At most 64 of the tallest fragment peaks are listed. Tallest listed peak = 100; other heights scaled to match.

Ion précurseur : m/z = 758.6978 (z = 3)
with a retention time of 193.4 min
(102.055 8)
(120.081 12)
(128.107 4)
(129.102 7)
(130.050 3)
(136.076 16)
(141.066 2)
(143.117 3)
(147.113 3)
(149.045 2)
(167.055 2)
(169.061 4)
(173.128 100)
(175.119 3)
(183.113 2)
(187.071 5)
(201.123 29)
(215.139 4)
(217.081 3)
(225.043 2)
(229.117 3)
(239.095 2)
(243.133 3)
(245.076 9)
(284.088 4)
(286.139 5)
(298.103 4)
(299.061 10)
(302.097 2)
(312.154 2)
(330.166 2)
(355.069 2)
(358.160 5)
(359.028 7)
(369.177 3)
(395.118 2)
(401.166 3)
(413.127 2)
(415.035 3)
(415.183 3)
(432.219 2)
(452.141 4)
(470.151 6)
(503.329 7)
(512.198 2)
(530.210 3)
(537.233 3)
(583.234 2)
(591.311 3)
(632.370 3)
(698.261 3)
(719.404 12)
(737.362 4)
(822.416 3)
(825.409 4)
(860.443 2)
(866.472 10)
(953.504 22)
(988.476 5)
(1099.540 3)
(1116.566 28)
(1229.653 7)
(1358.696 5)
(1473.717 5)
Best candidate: SLEGEDGLDEIYSFSESLRK - 0.99
Modifications: none | Molecular formula: C98H152N24O38 | Calculated mass: 2273.0699 Da | Matched intensity: 79% | Bond coverage: 13 of 19 | Source protein: X-ray repair cross-complementing protein 5 (XRCC5, P13010) | Species: Homo sapiens
Peak annotations:
102.055 → imm. E
120.081 → imm. F
129.102 → y1-H2O
136.076 → imm. Y
147.113 → y1
169.061 → internal EG-H2O
173.128 → a2
183.113 → b2-H2O
187.071 → internal EG
201.123 → b2
215.139 → internal LE-CO
217.081 → internal SE
229.117 → internal LD
243.133 → internal LE
245.076 → internal ED
284.088 → internal GED-H2O
286.139 → internal DGL
302.097 → internal GED
312.154 → b3-H2O
330.166 → b3
358.160 → internal LDE
369.177 → b4-H2O
401.166 → internal DGLD
415.183 → internal EDGL
503.329 → y4
632.370 → y5
719.404 → y6
737.362 → y12^2
822.416 → y14^2
866.472 → y7
953.504 → y8
1099.540 → y9-NH3
1116.566 → y9
1229.653 → y10
1358.696 → y11
1473.717 → y12

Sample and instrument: The sample was sourced from Homo sapiens. Conditions of this sample: material: peripheral blood mononuclear cells; treatment: untreated control; extract: nuclear proteins; method: Q Exactive LC-MS/MS. How were the ions fragmented? By HCD.